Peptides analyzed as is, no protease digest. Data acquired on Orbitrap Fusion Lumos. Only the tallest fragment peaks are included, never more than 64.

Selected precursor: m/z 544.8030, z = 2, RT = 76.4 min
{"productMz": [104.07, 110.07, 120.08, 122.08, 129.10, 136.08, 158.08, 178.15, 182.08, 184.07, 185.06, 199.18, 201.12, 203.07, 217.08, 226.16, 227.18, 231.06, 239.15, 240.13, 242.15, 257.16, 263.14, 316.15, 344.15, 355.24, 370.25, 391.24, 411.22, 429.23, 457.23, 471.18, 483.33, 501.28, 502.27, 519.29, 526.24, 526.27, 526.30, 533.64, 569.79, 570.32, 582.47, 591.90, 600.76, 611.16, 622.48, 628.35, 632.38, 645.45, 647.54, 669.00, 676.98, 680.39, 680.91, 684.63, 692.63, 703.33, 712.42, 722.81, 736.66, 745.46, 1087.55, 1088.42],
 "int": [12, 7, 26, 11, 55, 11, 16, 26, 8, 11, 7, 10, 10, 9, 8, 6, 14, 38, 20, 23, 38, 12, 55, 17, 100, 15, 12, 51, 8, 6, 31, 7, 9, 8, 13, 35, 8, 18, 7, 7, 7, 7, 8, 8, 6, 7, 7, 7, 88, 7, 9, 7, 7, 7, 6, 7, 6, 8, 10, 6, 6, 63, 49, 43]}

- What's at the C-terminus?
  Phenylalanine [F].

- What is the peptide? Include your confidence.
  DDLLLQKPF [confident, 99%]

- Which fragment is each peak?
  120.08  imm(F)
199.18  LL-CO internal
203.07  a2
226.16  KP internal
227.18  LL internal
231.06  b2
242.15  LQ internal
257.16  QK internal
263.14  y2
316.15  a3
344.15  b3
355.24  LLQ internal
370.25  LQK internal
391.24  y3
429.23  a4
457.23  b4
483.33  LLQK internal
501.28  y4-H2O
502.27  y4-NH3
519.29  y4
570.32  b5
632.38  y5
745.46  y6

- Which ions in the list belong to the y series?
  y2, y3, y4, y5 and y6.

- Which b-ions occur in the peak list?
  b2, b3, b4 and b5.

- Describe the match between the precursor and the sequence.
  Referenced to the computed m/z of 544.8030, the error is +0.1 ppm.

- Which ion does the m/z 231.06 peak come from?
  m/z 231.06 is b2: the first 2 residues (DD), charge 1+.